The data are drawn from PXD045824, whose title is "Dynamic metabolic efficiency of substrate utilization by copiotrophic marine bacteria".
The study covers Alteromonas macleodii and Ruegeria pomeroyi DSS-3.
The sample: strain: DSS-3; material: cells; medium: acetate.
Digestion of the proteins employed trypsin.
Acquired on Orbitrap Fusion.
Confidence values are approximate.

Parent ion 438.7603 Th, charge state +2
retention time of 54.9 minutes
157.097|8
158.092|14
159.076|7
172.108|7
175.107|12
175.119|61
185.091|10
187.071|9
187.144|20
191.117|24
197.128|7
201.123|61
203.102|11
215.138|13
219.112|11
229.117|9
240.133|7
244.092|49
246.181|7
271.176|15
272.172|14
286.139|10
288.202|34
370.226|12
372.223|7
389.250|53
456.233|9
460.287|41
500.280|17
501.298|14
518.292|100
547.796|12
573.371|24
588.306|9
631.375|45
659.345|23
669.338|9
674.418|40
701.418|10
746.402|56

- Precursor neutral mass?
  875.506 Da, where the mass equals 2 times (m/z − 1.00728).

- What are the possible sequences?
  TTTIATLR
Probability: 0.99
Close rivals: -

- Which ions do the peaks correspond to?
  158.09 y1-NH3+, 175.11 a2+, 175.12 y1+, 185.09 b2-H2O+, 203.10 b2+, 271.18 y2-NH3+, 286.14 b3-H2O+, 288.20 y2+, 372.22 y3-NH3+, 389.25 y3+, 460.29 y4+, 573.37 y5+, 674.42 y6+
Apparently also in the isolation window: GADIETLR (2+, m/z 437.73): 244.09 b3+, 518.29 y4+, 631.38 y5+, 746.40 y6+